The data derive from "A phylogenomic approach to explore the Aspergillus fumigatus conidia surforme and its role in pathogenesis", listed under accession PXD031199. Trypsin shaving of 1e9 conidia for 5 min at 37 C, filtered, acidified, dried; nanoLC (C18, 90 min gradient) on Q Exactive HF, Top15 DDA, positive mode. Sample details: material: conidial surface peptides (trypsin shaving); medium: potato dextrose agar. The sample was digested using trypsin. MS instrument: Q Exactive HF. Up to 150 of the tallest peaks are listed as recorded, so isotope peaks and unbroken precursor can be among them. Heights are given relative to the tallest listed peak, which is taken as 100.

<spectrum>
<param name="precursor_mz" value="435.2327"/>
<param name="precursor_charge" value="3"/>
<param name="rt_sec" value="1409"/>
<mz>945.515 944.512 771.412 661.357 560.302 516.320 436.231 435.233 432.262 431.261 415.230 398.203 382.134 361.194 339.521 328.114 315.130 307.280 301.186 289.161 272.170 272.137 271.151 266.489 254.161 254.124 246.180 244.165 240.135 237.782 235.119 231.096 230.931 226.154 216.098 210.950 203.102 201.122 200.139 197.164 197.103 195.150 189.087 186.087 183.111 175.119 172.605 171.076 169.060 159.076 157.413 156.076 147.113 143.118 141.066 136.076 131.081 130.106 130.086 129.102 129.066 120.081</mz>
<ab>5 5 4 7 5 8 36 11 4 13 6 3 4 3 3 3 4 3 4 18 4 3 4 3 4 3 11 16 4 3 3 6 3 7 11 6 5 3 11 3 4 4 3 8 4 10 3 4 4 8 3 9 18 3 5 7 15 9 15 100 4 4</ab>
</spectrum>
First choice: AKTNLDTEGQVK (99%)
Modified residues: none
Chemical formula: C54H94N16O21
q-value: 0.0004
Precursor neutral mass: 1302.676 Da
Ion assignments: 147.11 is y1, 246.18 is y2, 431.26 is y4, 560.30 is y5, 661.36 is y6, 200.14 is b2, 301.19 is b3, 415.23 is b4, 129.10 is y1-H2O, 130.09 is y1-NH3, 183.11 is b2-NH3, 398.20 is b4-NH3, 435.23 is precursor(3+), 315.13 is int EGQ, 130.11 is y1-H2O M+1, 432.26 is y4 M+1